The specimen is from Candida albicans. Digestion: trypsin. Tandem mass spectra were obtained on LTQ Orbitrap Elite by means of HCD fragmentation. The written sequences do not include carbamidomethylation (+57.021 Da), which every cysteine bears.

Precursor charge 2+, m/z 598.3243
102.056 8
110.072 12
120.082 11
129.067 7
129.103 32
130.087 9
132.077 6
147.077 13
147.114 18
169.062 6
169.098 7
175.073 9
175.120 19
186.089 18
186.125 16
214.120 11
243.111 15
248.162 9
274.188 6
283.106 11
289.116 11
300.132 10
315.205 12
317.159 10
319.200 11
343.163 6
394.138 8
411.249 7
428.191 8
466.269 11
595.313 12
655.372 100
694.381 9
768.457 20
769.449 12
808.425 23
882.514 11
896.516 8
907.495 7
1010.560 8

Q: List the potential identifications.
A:
#1 ANNQLPFHVR (99%)

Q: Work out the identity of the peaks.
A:
ion	m/z
immonium H	110.072
immonium F	120.082
b2-NH3	169.062
y1	175.120
b2	186.089
int(NQ)	243.111
y2	274.188
b3-NH3	283.106
b3	300.132
y3	411.249
b4	428.191
y5	655.372
y6	768.457
y7	896.516
y8	1010.560
Further peaks fit a co-eluting peptide: SSNVNVEFATK/2 at m/z 598.30, with y1 147.114, b2 175.073, y2 248.162, b3 289.116, y3 319.200, y4 466.269, y5 595.313, y6 694.381, y7 808.425, y8 907.495